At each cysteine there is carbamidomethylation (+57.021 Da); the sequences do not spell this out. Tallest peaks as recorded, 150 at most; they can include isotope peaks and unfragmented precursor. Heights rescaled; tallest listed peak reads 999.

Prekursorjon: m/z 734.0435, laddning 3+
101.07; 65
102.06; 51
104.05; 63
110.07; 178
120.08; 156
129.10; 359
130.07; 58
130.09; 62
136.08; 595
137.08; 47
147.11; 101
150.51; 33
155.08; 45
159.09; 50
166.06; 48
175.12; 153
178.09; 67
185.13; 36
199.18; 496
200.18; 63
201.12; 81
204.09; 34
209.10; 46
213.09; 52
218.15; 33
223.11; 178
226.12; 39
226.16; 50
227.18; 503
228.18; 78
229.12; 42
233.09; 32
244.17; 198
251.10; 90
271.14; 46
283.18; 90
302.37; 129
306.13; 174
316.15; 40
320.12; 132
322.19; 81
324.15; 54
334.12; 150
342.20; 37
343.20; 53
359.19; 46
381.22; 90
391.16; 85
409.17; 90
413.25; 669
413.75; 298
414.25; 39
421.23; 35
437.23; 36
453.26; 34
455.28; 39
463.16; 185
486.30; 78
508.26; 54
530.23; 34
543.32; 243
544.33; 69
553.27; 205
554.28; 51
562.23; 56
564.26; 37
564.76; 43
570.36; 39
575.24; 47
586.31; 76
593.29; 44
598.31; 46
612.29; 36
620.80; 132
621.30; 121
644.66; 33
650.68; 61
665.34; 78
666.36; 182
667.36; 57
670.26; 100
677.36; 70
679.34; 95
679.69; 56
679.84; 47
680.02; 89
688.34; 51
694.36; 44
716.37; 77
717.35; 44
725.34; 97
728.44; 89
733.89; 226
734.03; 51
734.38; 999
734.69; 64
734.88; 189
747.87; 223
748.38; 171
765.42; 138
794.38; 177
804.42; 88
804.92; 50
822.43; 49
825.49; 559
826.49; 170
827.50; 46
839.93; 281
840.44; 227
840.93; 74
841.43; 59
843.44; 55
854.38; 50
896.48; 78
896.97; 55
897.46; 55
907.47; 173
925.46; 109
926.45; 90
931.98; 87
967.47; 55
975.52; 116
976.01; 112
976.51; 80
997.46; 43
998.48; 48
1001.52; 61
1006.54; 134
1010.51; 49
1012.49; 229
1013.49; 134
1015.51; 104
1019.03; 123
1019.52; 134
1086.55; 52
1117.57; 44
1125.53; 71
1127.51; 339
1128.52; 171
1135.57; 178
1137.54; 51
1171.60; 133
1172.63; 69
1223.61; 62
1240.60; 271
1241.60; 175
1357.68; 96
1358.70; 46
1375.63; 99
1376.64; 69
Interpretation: YSSAIAIHWSSGDPGKGPITR
Conf.: 0.99
PTMs: none
Formula: C98H150N28O30
Calculated monoisotopic mass: 2199.1073 Da
Share of listed intensity explained: 42%
Bond coverage: 14 of 20
Order not fixed by the main ion series: S10-D13, G15-K16, P18-T20
Ion assignments:
  110.07 imm. H
  136.08 imm. Y
  137.08 imm. Y 13C
  159.09 imm. W
  175.12 y1
  223.11 a2
  233.09 b2-H2O
  251.10 b2
  283.18 int(PGK)
  320.12 b3-H2O
  322.19 int(AIH)
  343.20 int(SAIA)
  359.19 int(SSAI)
  391.16 b4-H2O
  409.17 b4
  413.25 y8 2+
  413.75 y8 2+ 13C
  414.25 y8 2+ 13C2
  437.23 int(IHW)
  486.30 y4
  508.26 int(AIHW)
  543.32 y5
  544.33 y5 13C
  586.31 y12 2+
  593.29 b6
  650.68 y19 3+
  679.34 y13 2+
  679.69 y20 3+
  679.84 y13 2+ 13C
  680.02 y20 3+ 13C
  728.44 y7
  747.87 y14 2+
  748.38 y14 2+ 13C
  804.42 y15 2+
  804.92 y15 2+ 13C
  825.49 y8
  826.49 y8 13C
  827.50 y8 13C2
  839.93 y16 2+
  840.44 y16 2+ 13C
  840.93 y16 2+ 13C2
  841.43 y16 2+ 13C3
  843.44 b8
  896.48 y17 2+
  896.97 y17 2+ 13C
  897.46 y17 2+ 13C2
  931.98 y18 2+
  975.52 y19 2+
  976.01 y19 2+ 13C
  976.51 y19 2+ 13C2
  1010.51 y20-NH3 2+
  1019.03 y20 2+
  1019.52 y20 2+ 13C
  1171.60 y12
  1357.68 y13
  1358.70 y13 13C
  1375.63 b13
  1376.64 b13 13C
Probable co-eluting peptide: LLLDSCVIGDHPK (2+, m/z 733.89): y1 147.11, b2 227.18, y2 244.17, y3 381.22, b4 455.28, y5 553.27, y6 666.36, y7 765.42, y8 925.46, y9 1012.49, b10 1086.55, y10 1127.51, b11 1223.61, y11 1240.60

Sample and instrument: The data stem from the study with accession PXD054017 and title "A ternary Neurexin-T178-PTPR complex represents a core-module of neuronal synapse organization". Species listed for the study: Mus musculus and Rattus norvegicus. Sample details: material: brain membrane fraction; treatment: none (input membranes); method: Q Exactive HF-X, HCD top25. The peptides come from proteins digested with trypsin. Fragmentation was done with HCD.